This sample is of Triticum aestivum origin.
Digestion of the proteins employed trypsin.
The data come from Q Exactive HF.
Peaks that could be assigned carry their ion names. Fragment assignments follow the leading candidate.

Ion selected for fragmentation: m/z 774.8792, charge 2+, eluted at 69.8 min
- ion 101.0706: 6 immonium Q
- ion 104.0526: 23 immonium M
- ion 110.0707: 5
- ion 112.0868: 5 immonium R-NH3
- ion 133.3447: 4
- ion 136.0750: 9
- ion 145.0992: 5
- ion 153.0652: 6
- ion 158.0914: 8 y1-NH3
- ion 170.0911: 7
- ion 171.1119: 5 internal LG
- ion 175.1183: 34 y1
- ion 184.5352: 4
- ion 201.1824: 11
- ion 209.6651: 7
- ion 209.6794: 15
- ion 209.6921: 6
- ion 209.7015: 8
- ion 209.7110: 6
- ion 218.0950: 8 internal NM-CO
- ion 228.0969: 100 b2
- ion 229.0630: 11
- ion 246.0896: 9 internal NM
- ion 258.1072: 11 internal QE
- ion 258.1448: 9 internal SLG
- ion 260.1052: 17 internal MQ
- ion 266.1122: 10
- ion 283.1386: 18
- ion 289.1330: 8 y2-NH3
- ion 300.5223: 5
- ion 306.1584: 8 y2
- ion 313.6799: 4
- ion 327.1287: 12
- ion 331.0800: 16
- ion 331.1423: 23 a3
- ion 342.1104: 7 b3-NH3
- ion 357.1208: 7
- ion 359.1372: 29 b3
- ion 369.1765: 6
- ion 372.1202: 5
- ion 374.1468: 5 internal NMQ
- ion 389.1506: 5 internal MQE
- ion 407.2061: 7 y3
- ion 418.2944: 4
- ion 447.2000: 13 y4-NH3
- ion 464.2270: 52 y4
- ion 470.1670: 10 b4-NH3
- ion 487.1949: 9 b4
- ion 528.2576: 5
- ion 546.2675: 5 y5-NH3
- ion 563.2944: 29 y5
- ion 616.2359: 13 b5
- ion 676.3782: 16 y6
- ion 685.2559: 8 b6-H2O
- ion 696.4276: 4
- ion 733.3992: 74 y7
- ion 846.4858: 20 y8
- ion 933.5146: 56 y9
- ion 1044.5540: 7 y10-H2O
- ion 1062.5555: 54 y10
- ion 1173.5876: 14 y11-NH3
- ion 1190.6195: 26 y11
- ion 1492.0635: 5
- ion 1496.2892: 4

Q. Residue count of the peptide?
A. Number of residues: 14.

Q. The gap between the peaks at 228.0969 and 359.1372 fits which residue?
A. Subtraction gives 131.0403, which matches the residue mass of methionine (M) (131.0405).

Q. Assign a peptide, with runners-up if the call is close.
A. [Acetyl]-ANMQESLGLVGTMR
How sure: secure
Lower-ranked matches: none found

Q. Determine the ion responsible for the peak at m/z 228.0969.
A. You are looking at b2 at m/z 228.0969, which corresponds to the first 2 residues (AN), charge 1+.